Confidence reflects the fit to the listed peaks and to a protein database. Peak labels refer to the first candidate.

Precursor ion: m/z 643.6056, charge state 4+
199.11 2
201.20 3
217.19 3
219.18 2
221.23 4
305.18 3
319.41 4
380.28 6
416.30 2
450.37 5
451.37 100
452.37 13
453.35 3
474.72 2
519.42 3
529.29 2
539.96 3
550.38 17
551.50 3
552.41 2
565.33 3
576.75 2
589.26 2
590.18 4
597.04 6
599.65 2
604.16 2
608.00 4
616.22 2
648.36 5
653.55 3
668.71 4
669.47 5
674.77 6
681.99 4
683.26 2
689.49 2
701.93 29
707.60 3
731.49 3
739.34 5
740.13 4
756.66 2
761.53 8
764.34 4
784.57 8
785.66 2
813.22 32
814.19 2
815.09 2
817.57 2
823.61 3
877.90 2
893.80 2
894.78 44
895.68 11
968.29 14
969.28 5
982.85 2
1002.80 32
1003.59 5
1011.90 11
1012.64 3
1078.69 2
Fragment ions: y1 +K[iTRAQ8plex] (451.37), y2 +V (550.38), y4 +FS (784.57), b2 +[iTRAQ8plex]-VD (519.42), b3 +E (648.36), b4 +I (761.53), b9(2+) (681.99), b11(2+) +DF (813.22), b12(2+) +Y (894.78), b13(2+) +F (968.29), b14(2+) +S (1011.90), b14-H2O(2+) (1002.80), y1 M+1 (452.37), y2 M+1 (551.50), y4 M+1 (785.66)
Match: [iTRAQ8plex]-VDEIFGQLRDFYFSVK[iTRAQ8plex] - 99%
Mods: an iTRAQ 8-plex tag on the N-terminus and an iTRAQ 8-plex tag on K16 | Elemental formula: C107[13C]14H183N27[15N]2O32 | Calculated mass: 2570.3994 Da | Explained intensity: 61% | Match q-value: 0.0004 | Measured neutral mass: 2570.393 Da | Stretches of unproven order: V1-D2, F5-R9, D10-F11

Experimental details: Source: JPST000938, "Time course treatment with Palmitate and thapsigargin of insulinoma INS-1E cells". Sample from Rattus rattus. Proteins digested, iTRAQ 8-plex labelled, pooled, fractionated by liquid chromatography (fractions each run separately), analysed by LC-MS/MS on LTQ Orbitrap Velos. Sample conditions: material: INS-1E insulinoma cells; strain: INS-1E. Peptides were produced with trypsin as the protease. Spectra from LTQ Orbitrap Velos, fragmentation method CID. Fragments were measured at unit resolution, so match them within 0.5 m/z.